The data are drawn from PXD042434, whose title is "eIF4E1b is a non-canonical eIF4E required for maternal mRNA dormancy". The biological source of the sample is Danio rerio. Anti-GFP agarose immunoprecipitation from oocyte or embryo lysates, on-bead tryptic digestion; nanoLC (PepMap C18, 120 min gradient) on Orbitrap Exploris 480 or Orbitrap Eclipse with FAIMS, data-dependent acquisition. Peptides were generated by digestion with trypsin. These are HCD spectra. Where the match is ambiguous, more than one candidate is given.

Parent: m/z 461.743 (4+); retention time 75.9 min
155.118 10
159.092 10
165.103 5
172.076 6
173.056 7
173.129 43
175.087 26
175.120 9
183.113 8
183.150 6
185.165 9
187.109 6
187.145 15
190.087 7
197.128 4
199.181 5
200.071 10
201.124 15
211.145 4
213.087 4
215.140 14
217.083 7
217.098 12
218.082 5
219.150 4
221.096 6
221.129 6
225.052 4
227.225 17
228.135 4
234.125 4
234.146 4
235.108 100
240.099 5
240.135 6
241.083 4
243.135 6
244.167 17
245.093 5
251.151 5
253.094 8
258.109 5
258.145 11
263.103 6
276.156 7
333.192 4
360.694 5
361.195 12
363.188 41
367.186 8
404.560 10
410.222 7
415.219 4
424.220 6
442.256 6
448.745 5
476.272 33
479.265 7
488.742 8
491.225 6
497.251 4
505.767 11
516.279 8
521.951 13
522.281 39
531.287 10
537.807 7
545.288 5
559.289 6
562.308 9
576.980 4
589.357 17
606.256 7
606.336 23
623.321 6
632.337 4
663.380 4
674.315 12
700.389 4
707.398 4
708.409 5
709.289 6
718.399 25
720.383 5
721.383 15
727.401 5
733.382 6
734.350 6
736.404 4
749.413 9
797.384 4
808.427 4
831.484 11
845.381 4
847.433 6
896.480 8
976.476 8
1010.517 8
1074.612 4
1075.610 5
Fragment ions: 276.156 = y2+; 363.188 = y3+; 476.272 = y4+; 589.357 = y5+; 718.399 = y6+; 831.484 = y7+; 1074.612 = y9+; 537.807 = y9++; 606.336 = y10++; 404.560 = y10+++; 442.256 = y11+++; 727.401 = y12++; 576.980 = y14+++; 263.103 = b2+; 258.145 = y2-H2O+; 700.389 = y6-H2O+; 245.093 = b2-H2O+; 235.108 = a2+; 1075.610 = y9+ 13C
Best match: DFQEIHDKLEIISEK
Confidence: 0.99
Modifications: none; Theoretical neutral mass: 1842.9363 Da; Bonds covered: 12 of 14; Order not fixed by the main ion series: D7-K8, E14-K15